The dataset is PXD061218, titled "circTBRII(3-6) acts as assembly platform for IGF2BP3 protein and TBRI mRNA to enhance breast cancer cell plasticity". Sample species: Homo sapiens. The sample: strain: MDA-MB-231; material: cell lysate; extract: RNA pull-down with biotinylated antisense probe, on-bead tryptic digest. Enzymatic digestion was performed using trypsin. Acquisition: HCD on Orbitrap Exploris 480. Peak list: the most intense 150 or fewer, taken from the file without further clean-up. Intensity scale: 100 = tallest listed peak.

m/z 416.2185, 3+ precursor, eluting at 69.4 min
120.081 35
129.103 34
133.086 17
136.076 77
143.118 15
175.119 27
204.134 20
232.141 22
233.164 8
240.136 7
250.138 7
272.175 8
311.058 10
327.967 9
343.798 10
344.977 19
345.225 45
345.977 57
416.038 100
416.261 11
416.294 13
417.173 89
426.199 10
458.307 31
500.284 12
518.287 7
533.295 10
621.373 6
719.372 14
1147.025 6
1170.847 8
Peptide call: [-17.0265]-QKADEAYLIGR
Match confidence: firm
Formula: C55H87N15O18
Share of listed intensity explained: 30%
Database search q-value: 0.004
From protein: Pyruvate carboxylase, mitochondrial (PC, P11498)
Location: 78-88
Species: Homo sapiens
Observed mass: 1245.634 Da
Peak identities:
m/z 136.076: immonium Y
m/z 175.119: y1+
m/z 232.141: y2+
m/z 240.136: b2+
m/z 345.225: y3+
m/z 426.199: b4+
m/z 458.307: y4+
m/z 621.373: y5+